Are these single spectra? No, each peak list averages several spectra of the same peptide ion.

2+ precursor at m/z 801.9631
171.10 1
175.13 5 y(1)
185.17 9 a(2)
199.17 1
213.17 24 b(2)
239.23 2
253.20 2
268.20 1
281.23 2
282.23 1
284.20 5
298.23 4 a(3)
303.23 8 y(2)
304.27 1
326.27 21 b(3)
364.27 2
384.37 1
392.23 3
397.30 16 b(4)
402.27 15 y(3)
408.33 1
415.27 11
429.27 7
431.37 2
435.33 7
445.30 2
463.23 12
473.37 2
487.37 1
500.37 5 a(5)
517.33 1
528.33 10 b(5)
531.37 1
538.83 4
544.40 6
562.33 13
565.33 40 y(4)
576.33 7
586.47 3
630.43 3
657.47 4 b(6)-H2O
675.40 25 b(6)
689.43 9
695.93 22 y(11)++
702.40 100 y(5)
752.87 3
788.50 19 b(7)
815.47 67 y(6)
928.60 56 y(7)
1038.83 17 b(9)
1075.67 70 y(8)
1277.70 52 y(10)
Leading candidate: VLLAMFLIHYVQR (0.99)
PTMs: none
Formula: C77H123N19O16S
Calculated mass: 1601.9116 Da
Share of listed intensity explained: 83%
Bond coverage: 11 of 12
Protein: 3-oxo-5-alpha-steroid 4-dehydrogenase 1 (Srd5a1, P24008)
Protein's organism: Rattus norvegicus
Residues whose order the peaks leave open: V1-L2

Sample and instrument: The specimen is from Rattus norvegicus. Ion dissociation was performed by CID. Fragment m/z values are accurate only to about 0.5.